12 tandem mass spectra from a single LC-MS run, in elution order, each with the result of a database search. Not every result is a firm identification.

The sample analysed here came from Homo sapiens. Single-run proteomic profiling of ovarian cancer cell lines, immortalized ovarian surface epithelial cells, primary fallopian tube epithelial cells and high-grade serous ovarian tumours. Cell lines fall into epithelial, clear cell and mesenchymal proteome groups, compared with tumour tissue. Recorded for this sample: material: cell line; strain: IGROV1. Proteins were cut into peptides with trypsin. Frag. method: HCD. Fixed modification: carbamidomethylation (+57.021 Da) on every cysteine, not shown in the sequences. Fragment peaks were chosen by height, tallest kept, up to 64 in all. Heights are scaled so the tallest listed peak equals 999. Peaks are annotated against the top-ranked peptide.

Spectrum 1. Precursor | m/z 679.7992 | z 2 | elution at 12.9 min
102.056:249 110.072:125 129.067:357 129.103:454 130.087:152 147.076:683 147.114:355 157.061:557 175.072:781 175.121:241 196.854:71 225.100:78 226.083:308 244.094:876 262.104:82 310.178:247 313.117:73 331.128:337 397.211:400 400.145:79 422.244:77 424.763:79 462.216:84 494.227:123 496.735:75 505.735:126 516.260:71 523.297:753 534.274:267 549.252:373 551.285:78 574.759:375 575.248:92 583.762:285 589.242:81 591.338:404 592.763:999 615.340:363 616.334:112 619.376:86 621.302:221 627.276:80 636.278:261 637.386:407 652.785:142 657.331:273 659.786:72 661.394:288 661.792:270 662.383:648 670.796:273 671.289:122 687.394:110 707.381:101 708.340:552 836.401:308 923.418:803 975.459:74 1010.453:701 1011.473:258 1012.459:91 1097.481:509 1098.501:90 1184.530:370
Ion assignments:
- immonium H, 110.072
- y1-H2O, 129.103
- y1-NH3, 130.087
- a2, 147.076
- y1, 147.114
- b2-H2O, 157.061
- b2, 175.072
- int(SH), 225.100
- b3-H2O, 244.094
- b3, 262.104
- y2, 310.178
- b4-H2O, 331.128
- y3, 397.211
- y8++, 462.216
- y9-H2O++, 496.735
- y9++, 505.735
- y4-H2O, 516.260
- y4, 534.274
- y10++, 549.252
- y11-H2O++, 583.762
- y11++, 592.763
- y5, 621.302
- y12-H2O++, 627.276
- y12++, 636.278
- precursor-H2O++, 670.796
- precursor-NH3++, 671.289
- y6, 708.340
- y7, 836.401
- y8, 923.418
- y9, 1010.453
- y10, 1097.481
- y11, 1184.530
Putative IDs:
#1 SSSSSSQSSHSYK	confident, 99%

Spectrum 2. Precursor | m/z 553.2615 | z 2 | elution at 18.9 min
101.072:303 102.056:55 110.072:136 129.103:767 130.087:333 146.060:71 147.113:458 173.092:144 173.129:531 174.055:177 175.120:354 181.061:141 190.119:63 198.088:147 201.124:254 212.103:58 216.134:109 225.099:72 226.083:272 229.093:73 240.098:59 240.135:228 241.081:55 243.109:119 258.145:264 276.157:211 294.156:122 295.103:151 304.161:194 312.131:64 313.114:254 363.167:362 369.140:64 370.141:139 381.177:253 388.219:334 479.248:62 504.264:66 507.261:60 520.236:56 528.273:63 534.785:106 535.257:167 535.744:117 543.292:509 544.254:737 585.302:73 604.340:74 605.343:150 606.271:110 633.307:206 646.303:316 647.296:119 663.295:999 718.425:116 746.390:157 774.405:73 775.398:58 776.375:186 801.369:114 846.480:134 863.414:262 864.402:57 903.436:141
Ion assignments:
- a1, 101.072
- immonium E, 102.056
- y1-H2O, 129.103
- y1-NH3, 130.087
- y1, 147.113
- b2-H2O, 225.099
- b2-NH3, 226.083
- b2, 243.109
- y2-H2O, 258.145
- y2, 276.157
- b3-H2O, 312.131
- b3-NH3, 313.114
- precursor-H2O++, 544.254
- y5, 606.271
- y6, 663.295
- y7, 776.375
- y8, 863.414
Putative IDs:
#1 QNSLGSNEEK	confident, 99%

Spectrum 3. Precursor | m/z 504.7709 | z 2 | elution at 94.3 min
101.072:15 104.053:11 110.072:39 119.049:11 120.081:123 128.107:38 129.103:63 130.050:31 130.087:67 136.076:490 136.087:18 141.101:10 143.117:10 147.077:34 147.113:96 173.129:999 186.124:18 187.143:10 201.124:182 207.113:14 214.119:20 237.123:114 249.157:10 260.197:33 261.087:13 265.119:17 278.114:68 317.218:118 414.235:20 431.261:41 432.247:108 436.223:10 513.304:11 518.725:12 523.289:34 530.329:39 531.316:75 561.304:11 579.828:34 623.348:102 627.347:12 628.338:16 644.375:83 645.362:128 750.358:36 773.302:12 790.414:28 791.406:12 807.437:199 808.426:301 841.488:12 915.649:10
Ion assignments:
- y1-H2O, 129.103
- y1-NH3, 130.087
- immonium Y, 136.076
- y1, 147.113
- a2, 173.129
- int(NV-CO), 186.124
- b2, 201.124
- int(NV), 214.119
- y2, 260.197
- int(YN), 278.114
- y3, 317.218
- y4-H2O, 414.235
- y4, 432.247
- y5, 531.316
- y6-NH3, 628.338
- y6, 645.362
- y7-NH3, 791.406
- y7, 808.426
Putative IDs:
#1 SLYNVN[Deamidated]GLK	likely, 80%
#2 SLYN[Deamidated]VNGLK	unlikely, 20%
Positional isomers that this scan does not fully resolve.

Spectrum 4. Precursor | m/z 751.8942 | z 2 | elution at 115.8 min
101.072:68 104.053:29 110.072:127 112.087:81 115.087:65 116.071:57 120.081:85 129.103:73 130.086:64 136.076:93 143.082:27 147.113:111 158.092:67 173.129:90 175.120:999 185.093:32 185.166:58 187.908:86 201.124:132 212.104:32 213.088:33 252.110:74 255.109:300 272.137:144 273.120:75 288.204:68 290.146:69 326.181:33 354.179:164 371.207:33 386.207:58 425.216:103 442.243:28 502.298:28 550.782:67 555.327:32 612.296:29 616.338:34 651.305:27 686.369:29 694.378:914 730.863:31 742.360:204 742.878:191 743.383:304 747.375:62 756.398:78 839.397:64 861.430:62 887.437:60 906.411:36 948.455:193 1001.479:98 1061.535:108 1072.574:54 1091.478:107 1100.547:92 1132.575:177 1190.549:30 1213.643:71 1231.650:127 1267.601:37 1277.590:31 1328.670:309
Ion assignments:
- immonium M, 104.053
- immonium R-NH3, 112.087
- y1-NH3, 158.092
- int(LS-CO), 173.129
- y1, 175.120
- int(LS), 201.124
- b2-NH3, 255.109
- b2, 272.137
- y2-NH3, 273.120
- y2, 290.146
- b3-NH3, 354.179
- b3, 371.207
- y3-NH3, 386.207
- b4-NH3, 425.216
- b4, 442.243
- y4, 502.298
- b10++, 550.782
- b5, 555.327
- y5, 616.338
- y12++, 694.378
- precursor-H2O++, 742.878
- precursor-NH3++, 743.383
- y6, 747.375
- b7, 756.398
- y7, 861.430
- b8, 887.437
- y8, 948.455
- b9, 1001.479
- y9, 1061.535
- b10, 1100.547
- y10, 1132.575
- b11, 1213.643
- y11, 1231.650
- b12, 1328.670
Putative IDs:
#1 DRVALSNMNVIDR	confident, 99%

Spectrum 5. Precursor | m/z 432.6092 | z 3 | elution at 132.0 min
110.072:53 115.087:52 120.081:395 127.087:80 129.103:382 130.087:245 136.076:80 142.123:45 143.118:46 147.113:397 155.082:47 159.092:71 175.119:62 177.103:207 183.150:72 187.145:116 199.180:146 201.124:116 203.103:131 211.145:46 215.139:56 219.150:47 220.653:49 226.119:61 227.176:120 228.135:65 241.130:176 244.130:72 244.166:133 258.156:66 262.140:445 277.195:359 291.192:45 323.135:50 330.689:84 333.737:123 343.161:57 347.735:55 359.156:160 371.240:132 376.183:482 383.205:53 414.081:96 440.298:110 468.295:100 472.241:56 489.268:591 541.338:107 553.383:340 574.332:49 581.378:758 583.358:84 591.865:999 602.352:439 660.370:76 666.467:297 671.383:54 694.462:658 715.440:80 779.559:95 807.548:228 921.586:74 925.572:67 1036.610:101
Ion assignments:
- y1-H2O, 129.103
- y1-NH3, 130.087
- y1, 147.113
- int(PL-CO), 183.150
- a2, 187.145
- int(LL-CO), 199.180
- int(PL), 211.145
- b2, 215.139
- int(LL), 227.176
- int(LN), 228.135
- y2-H2O, 244.130
- int(TR), 258.156
- y2, 262.140
- b5++, 291.192
- int(LND), 343.161
- b6++, 347.735
- y3-NH3, 359.156
- b3, 371.240
- y3, 376.183
- a4, 440.298
- b4, 468.295
- y4-NH3, 472.241
- y4, 489.268
- y9++, 541.338
- a5, 553.383
- b5, 581.378
- y10++, 591.865
- y5, 602.352
- a6, 666.467
- b6, 694.462
- y6, 715.440
- b7, 807.548
- y8, 925.572
Putative IDs:
#1 ITRPLLLLNDK	confident, 99%

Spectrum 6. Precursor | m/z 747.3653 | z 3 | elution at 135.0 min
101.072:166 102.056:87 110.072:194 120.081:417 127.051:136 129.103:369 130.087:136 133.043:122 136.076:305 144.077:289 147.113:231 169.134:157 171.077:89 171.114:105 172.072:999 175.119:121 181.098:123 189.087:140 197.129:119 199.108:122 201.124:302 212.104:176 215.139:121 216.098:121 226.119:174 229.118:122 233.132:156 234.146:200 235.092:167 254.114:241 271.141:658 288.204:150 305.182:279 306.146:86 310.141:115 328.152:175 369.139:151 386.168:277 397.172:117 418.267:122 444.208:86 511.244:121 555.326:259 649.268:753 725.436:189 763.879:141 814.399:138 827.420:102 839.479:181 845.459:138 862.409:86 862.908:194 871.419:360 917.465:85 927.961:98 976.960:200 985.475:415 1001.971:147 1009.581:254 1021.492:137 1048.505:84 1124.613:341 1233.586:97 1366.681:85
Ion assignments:
- immonium Q, 101.072
- immonium H, 110.072
- y1-H2O, 129.103
- y1-NH3, 130.087
- immonium C(cam), 133.043
- a2, 144.077
- y1, 147.113
- int(GL), 171.114
- b2, 172.072
- y4-NH3++, 201.124
- int(NT), 216.098
- int(DI), 229.118
- y2, 234.146
- b3-NH3, 254.114
- b3, 271.141
- y3, 305.182
- b4-NH3, 369.139
- b4, 386.168
- y4, 418.267
- int(DINT), 444.208
- y5, 555.326
- y7, 725.436
- y14++, 763.879
- y15++, 814.399
- y8, 839.479
- y16-H2O++, 862.409
- y16-NH3++, 862.908
- y16++, 871.419
- y17++, 927.961
- y18-NH3++, 976.960
- y18++, 985.475
- y10, 1009.581
- y11, 1124.613
Putative IDs:
#1 NGVDINTCNQN[Deamidated]GLNGLHLASK	confident, 98%

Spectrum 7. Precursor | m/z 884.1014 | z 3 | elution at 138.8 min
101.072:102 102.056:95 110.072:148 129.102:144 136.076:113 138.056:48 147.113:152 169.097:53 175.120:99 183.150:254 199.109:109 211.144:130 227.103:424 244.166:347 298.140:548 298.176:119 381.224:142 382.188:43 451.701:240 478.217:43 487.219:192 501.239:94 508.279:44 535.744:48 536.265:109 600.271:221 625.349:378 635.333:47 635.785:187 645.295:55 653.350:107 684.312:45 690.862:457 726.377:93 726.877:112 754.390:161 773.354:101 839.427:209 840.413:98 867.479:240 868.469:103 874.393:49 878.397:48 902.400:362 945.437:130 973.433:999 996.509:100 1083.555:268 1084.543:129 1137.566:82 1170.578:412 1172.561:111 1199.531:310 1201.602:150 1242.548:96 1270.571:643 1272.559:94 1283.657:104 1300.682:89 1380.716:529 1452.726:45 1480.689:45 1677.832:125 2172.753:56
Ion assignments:
- immonium Q, 101.072
- immonium E, 102.056
- immonium H, 110.072
- y1-H2O, 129.102
- y1, 147.113
- int(AP), 169.097
- int(PL-CO), 183.150
- int(PE-CO), 199.109
- int(PL), 211.144
- int(PE), 227.103
- y2, 244.166
- int(EAP), 298.140
- int(PLS), 298.176
- y3, 381.224
- int(PFH), 382.188
- b8++, 451.701
- b9-H2O++, 478.217
- b9++, 487.219
- b4, 501.239
- int(PEAPL), 508.279
- b10++, 535.744
- b11++, 600.271
- y5, 625.349
- b12++, 635.785
- b6, 645.295
- b13++, 684.312
- y12++, 690.862
- y13++, 726.377
- y13++ M+1, 726.877
- y6, 754.390
- b7, 773.354
- y15++, 839.427
- y7, 867.479
- b8, 902.400
- a9, 945.437
- b9, 973.433
- y8, 996.509
- y9, 1083.555
- y10, 1170.578
- b11, 1199.531
- b12, 1270.571
- y11, 1283.657
- y12, 1380.716
- b14, 1480.689
- y15, 1677.832
Putative IDs:
#1 TRQDGSQEAPEAPLSSELEPFHPK	confident, 99%

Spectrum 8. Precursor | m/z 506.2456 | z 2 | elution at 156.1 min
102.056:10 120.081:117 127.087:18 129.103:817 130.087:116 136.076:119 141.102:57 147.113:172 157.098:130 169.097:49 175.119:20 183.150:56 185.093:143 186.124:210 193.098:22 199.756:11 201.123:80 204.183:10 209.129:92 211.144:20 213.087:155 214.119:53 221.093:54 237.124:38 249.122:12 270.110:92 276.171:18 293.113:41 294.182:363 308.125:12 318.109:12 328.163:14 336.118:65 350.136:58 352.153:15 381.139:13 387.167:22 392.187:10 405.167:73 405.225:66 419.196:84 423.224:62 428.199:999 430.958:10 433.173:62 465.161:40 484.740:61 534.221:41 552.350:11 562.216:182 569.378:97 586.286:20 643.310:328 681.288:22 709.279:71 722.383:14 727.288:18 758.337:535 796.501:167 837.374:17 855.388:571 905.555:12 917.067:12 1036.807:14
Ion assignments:
- immonium E, 102.056
- immonium F, 120.081
- a1, 129.103
- y1-NH3, 130.087
- immonium Y, 136.076
- y1, 147.113
- b1, 157.098
- int(PD-CO), 185.093
- int(GY-CO), 193.098
- int(PD), 213.087
- int(GY), 221.093
- int(PDG), 270.110
- y2-H2O, 276.171
- int(YE), 293.113
- y2, 294.182
- int(DGY), 336.118
- int(GYE), 350.136
- y7-H2O++, 419.196
- y3, 423.224
- y7++, 428.199
- int(PDGY), 433.173
- int(DGYE), 465.161
- int(PDGYE), 562.216
- y4, 586.286
- y5, 643.310
- y6, 758.337
- y7-H2O, 837.374
- y7, 855.388
Putative IDs:
#1 [Carbamyl]-LPDGYEFK	confident, 99%

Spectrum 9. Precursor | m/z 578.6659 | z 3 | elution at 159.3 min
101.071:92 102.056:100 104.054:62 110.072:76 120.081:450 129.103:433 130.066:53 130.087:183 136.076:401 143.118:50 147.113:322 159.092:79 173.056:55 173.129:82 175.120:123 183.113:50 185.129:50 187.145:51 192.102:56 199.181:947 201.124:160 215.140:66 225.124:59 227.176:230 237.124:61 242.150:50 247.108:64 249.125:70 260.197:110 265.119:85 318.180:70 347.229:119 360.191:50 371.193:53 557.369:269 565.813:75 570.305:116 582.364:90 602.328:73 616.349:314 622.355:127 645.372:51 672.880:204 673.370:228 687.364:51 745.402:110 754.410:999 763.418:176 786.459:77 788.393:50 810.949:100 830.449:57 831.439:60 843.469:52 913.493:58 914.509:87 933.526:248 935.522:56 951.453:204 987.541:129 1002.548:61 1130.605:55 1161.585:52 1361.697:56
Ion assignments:
- immonium Q, 101.071
- y1-H2O, 129.103
- y1-NH3, 130.087
- immonium Y, 136.076
- y1, 147.113
- int(LS-CO), 173.129
- int(LS-H2O), 183.113
- int(TL-CO), 187.145
- a2, 199.181
- int(LS), 201.124
- int(TL), 215.140
- b2, 227.176
- int(YT-CO), 237.124
- int(LQ), 242.150
- int(YT-H2O), 247.108
- y2, 260.197
- int(YT), 265.119
- y3, 347.229
- y5, 557.369
- y10++, 565.813
- y11++, 622.355
- y12++, 672.880
- y13-H2O++, 745.402
- y13++, 754.410
- y14++, 810.949
- y9, 1002.548
- y10, 1130.605
Putative IDs:
#1 LIYTLQSSRDPLSLK	confident, 99%

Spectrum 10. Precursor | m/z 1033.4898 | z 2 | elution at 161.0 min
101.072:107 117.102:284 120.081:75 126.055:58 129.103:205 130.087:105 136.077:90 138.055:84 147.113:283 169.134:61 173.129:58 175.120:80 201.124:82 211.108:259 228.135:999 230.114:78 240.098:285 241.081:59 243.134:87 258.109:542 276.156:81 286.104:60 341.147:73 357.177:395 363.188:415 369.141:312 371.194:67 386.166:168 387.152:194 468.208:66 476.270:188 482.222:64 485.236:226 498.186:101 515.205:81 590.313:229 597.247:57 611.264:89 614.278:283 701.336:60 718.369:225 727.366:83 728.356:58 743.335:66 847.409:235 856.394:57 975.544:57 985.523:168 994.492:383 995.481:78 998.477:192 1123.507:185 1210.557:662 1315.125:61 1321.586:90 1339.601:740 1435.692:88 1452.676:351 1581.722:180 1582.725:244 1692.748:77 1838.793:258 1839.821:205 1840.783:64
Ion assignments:
- immonium Q, 101.072
- immonium F, 120.081
- y1-H2O, 129.103
- y1-NH3, 130.087
- y1, 147.113
- int(LS-CO), 173.129
- int(LS), 201.124
- b2-NH3, 211.108
- b2, 228.135
- int(QE-CO), 230.114
- int(QE-H2O), 240.098
- int(EL), 243.134
- int(QE), 258.109
- y2, 276.156
- b3, 357.177
- y3, 363.188
- int(EQE-H2O), 369.141
- int(QEL), 371.194
- int(QEQ), 386.166
- int(EQE), 387.152
- b4-NH3, 468.208
- y4, 476.270
- b4, 485.236
- y5, 590.313
- b5-NH3, 597.247
- b5, 614.278
- y6, 718.369
- b6, 727.366
- y7, 847.409
- y8, 994.492
- y10, 1210.557
Putative IDs:
#1 VQEQELKSEFEQNLSEK as its M+1 isotope	probable, 90%

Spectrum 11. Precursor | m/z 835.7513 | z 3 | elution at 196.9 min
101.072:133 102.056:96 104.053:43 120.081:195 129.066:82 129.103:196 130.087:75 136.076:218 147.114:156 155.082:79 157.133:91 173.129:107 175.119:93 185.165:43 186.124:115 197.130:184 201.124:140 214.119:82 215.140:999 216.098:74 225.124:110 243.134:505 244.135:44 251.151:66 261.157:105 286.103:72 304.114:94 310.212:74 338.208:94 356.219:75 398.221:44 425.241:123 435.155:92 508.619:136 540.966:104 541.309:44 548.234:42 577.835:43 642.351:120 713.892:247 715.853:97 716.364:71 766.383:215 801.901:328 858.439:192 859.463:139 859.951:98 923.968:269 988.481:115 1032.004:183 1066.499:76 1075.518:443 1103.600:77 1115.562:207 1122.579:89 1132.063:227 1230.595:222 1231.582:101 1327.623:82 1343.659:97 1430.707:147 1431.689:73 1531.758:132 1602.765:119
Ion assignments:
- a1, 102.056
- immonium M, 104.053
- y1-H2O, 129.103
- y1-NH3, 130.087
- y1, 147.114
- int(PG), 155.082
- int(IS-CO), 173.129
- int(IS), 201.124
- a2, 215.140
- b2-H2O, 225.124
- b2, 243.134
- b2 M+1, 244.135
- y2, 261.157
- int(SSE-H2O), 286.103
- int(SSE), 304.114
- b3-H2O, 338.208
- b3, 356.219
- b4-H2O, 425.241
- int(SSEM), 435.155
- y6, 642.351
- y13++, 715.853
- y14++, 766.383
- y15++, 801.901
- y16++, 858.439
- y17++, 923.968
- y18++, 988.481
- y19++, 1032.004
- b20++, 1066.499
- b10, 1075.518
- y10, 1115.562
- y21++, 1132.063
- y11, 1230.595
- y12, 1343.659
- y13, 1430.707
- y14, 1531.758
- y15, 1602.765
Putative IDs:
#1 EIISSEMLATSIDGMERPGNLNK	confident, 99%

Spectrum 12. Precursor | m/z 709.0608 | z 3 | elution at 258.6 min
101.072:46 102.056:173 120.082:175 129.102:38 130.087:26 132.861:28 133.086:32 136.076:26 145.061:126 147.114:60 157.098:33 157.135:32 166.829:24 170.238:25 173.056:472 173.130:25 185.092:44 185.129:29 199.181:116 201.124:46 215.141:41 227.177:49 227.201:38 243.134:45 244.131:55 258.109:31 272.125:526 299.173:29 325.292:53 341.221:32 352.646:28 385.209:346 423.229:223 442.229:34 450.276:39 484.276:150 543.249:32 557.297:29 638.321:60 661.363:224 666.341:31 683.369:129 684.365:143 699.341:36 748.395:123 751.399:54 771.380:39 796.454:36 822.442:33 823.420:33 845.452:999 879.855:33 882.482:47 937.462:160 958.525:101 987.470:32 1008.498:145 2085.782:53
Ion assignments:
- immonium Q, 101.072
- immonium E, 102.056
- immonium F, 120.082
- y1-H2O, 129.102
- y1-NH3, 130.087
- a1, 145.061
- y1, 147.114
- int(GV), 157.098
- int(AL-CO), 157.135
- b1, 173.056
- int(PS), 185.092
- int(AL), 185.129
- int(LL-CO), 199.181
- int(LE-CO), 215.141
- int(LL), 227.177
- int(LE), 243.134
- a2, 244.131
- b2, 272.125
- int(VQA), 299.173
- int(LVQ), 341.221
- b3, 385.209
- y8++, 423.229
- int(QALE), 442.229
- y4, 450.276
- b4, 484.276
- y6, 661.363
- b6-NH3, 666.341
- b6, 683.369
- y7, 748.395
- b7, 796.454
- y8, 845.452
- y9, 958.525
Putative IDs:
#1 [Carbamyl]-EVLVQALEELLPSPNFGVK	confident, 99%